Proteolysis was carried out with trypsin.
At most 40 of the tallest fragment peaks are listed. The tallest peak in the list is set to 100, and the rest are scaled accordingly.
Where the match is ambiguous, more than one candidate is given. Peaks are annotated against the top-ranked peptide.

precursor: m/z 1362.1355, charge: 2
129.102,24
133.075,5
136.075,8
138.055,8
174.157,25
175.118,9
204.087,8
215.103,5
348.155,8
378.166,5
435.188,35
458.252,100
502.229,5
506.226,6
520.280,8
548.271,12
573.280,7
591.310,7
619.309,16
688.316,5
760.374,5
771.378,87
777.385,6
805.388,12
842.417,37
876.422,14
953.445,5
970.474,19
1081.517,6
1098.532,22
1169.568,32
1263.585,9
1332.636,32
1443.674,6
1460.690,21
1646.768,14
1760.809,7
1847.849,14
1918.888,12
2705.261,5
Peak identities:
ion	m/z
y3	458.252
y6	771.378
y7	842.417
b4	435.188
y11	1332.636
y10	1169.568
y9	1098.532
y12	1460.690
y8	970.474
b6	619.309
y15	1847.849
b8	876.422
y13	1646.768
y16	1918.888
b7	805.388
b5	548.271
b11	1263.585
y1	175.118
imm(Y)	136.075
a5	520.280
a6	591.310
y4	573.280
y14	1760.809
y12-NH3	1443.674
y9-NH3	1081.517
y8-NH3	953.445
b2	215.103
b3	378.166
First choice: DVYGIAWASNWQYAQQAPTDPWR, probability 0.99
Modified residues: none
Monoisotopic mass: 2722.2564 Da
Precursor error: -0.0 ppm
Bond coverage: 19 of 22
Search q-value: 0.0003
Measured neutral mass: 2722.256 Da
Order taken from the database: D1-V2, P18-T19, P21-W22